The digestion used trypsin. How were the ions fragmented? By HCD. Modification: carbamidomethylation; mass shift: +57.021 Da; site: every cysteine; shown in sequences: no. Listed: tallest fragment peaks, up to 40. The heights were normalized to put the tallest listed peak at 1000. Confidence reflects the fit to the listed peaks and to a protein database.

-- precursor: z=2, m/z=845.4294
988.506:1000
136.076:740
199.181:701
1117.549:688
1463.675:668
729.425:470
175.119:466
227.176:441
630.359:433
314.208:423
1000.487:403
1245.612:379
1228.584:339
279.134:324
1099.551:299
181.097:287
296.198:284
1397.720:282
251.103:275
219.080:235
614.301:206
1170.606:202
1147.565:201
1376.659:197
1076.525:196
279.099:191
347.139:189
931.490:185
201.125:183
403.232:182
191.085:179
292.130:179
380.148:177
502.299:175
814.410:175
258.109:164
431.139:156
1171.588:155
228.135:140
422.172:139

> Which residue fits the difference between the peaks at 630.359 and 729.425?
Observed 99.066, residue mass 99.068, matched to valine (V).

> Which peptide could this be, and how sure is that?
  IISMQEGSDVGAVLDR (0.99)

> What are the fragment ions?
  175.119 y1
  403.232 y3
  502.299 y4
  630.359 y6
  729.425 y7
  931.490 y9
  988.506 y10
  1117.549 y11
  1245.612 y12
  1376.659 y13
  1463.675 y14
  227.176 b2
  314.208 b3
  1099.551 y11-H2O
  1228.584 y12-NH3
  614.301 y12-H2O^2
  296.198 b3-H2O
  199.181 a2
  191.085 internal-SM-CO
  201.125 internal-IS
  219.080 internal-SM
  228.135 internal-VGA
  258.109 internal-QE
  347.139 internal-SMQ